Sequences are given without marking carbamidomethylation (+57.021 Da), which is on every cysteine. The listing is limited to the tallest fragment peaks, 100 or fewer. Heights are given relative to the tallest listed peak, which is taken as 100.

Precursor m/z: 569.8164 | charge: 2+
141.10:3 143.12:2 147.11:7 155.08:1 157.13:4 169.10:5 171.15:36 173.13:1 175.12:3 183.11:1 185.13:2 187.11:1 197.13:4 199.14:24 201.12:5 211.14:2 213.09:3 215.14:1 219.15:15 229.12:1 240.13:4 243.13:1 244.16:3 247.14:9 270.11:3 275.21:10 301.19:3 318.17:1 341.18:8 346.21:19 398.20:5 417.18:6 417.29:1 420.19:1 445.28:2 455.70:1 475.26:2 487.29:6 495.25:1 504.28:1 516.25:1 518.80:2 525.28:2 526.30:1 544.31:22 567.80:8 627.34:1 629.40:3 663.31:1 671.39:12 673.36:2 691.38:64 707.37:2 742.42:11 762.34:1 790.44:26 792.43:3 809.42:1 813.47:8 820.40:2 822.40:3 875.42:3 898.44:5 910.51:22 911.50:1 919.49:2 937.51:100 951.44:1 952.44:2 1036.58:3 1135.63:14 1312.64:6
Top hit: LDPAAPVWAAK
Posterior probability: 0.90
Close rivals: none
Modified residues: none | Elemental formula: C54H83N13O14 | Calculated monoisotopic mass: 1137.6182 Da | Explained intensity: 12% | Backbone bonds with an ion: 6 of 10 | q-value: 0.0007 | Taxon: Homo sapiens | Residues whose order the peaks leave open: L1-D2, P6-V7, W8-A10
Ions assigned: 147.11 -> y1 | 201.12 -> a2 | 229.12 -> b2 | 475.26 -> y4 | 671.39 -> y6 | 742.42 -> y7 | 813.47 -> y8 | 910.51 -> y9

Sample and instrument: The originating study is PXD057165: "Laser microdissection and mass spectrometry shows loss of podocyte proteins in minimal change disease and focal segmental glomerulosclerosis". The material is from Homo sapiens. The sample: material: kidney glomeruli (laser-microdissected, FFPE biopsy); clinical group: membranous nephropathy. Proteolysis: trypsin. Mass spectrometer: Q Exactive.